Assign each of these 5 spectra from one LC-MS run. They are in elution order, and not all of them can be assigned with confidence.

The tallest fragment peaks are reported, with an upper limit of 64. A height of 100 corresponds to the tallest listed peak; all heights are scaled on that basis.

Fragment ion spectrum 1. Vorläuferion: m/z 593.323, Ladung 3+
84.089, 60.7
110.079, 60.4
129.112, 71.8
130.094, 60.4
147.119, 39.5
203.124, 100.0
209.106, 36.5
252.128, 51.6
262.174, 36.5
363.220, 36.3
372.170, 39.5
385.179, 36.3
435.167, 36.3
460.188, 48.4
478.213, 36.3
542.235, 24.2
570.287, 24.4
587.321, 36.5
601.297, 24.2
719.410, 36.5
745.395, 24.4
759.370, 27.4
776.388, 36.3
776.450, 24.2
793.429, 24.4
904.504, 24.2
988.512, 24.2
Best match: no confident match
Observed mass: 1776.947 Da

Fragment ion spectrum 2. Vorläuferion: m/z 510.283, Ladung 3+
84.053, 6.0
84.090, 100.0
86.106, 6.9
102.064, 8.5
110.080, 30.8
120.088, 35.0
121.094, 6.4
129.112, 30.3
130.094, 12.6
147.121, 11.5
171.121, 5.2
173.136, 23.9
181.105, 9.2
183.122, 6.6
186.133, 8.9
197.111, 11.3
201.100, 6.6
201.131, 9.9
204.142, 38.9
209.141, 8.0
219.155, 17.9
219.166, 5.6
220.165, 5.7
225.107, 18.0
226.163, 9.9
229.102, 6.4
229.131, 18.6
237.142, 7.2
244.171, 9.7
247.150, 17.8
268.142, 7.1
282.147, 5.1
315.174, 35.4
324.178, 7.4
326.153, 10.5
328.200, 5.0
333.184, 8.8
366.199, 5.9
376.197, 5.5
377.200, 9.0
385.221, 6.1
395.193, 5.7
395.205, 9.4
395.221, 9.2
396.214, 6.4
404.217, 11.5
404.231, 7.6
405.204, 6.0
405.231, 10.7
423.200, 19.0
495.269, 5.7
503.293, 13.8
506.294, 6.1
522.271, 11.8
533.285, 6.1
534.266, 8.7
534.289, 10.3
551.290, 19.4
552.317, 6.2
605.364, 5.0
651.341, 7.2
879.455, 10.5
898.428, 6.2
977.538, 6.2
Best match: EGARQKVQELQDK 35%
Observed mass: 1527.827 Da
Annotation: imm. R at 129.112, b7 2+ at 385.221

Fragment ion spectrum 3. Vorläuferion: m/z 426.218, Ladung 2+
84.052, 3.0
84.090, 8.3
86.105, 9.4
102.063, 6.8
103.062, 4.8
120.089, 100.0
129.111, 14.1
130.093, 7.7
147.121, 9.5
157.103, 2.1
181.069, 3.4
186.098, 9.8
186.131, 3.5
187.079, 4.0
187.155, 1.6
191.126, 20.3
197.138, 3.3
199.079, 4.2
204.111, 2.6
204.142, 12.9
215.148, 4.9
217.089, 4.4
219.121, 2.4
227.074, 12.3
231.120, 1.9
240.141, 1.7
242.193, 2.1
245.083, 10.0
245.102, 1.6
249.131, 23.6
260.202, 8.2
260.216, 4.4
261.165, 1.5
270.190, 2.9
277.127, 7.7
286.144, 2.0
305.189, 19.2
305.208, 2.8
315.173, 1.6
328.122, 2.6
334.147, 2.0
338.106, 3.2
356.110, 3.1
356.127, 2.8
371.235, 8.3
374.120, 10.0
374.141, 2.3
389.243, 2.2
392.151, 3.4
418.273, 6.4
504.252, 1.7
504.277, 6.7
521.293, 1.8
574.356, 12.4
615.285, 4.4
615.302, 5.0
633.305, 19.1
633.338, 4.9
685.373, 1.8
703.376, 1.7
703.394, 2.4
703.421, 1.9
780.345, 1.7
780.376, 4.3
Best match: AFEDELK 55%
Observed mass: 850.421 Da
Annotation: y2 at 260.202, y3-H2O at 371.235, y3 at 389.243, y5-H2O at 615.302, y5 at 633.305, y6 at 780.376

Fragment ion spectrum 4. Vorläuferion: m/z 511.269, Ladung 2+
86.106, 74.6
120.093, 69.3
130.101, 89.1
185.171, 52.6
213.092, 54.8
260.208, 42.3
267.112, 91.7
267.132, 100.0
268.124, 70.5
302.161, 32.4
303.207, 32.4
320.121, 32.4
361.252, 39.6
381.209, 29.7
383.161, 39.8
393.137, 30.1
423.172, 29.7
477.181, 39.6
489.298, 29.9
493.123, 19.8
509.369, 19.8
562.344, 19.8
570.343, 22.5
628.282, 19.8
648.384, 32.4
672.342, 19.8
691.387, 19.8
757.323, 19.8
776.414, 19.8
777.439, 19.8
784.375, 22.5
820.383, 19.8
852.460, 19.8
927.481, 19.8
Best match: unassigned
Observed mass: 1020.523 Da

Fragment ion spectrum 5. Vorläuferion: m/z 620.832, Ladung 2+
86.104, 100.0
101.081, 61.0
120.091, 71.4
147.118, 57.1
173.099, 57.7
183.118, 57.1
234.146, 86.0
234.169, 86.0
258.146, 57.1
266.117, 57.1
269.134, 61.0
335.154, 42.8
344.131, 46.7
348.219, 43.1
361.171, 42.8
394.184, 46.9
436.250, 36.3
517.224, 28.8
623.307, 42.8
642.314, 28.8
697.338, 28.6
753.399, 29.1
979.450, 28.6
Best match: not identified
Observed mass: 1239.649 Da

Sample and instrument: Protease for the digest: trypsin.